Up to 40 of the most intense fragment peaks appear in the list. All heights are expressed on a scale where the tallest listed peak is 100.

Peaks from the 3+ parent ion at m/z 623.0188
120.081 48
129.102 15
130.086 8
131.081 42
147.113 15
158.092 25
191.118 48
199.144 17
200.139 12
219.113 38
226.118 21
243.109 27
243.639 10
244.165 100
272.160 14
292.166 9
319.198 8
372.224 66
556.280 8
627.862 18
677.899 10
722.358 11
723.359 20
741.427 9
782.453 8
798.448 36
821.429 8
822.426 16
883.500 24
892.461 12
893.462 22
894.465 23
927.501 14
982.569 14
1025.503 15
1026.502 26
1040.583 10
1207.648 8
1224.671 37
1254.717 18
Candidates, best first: none found

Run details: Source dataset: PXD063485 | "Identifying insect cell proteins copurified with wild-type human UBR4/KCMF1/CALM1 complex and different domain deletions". This one is from Trichoplusia ni. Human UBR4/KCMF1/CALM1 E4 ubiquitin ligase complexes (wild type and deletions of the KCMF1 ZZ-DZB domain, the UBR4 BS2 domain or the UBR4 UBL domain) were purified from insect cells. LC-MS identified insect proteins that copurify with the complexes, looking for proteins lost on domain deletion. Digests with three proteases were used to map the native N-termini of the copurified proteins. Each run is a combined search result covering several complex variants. Experimental condition: strain: High Five cells; material: purified recombinant human UBR4/KCMF1/CALM1 complex with copurified insect proteins; extract: HisTrap affinity and size-exclusion purification. Digestion enzyme: trypsin. Setup: Orbitrap Exploris 480, HCD.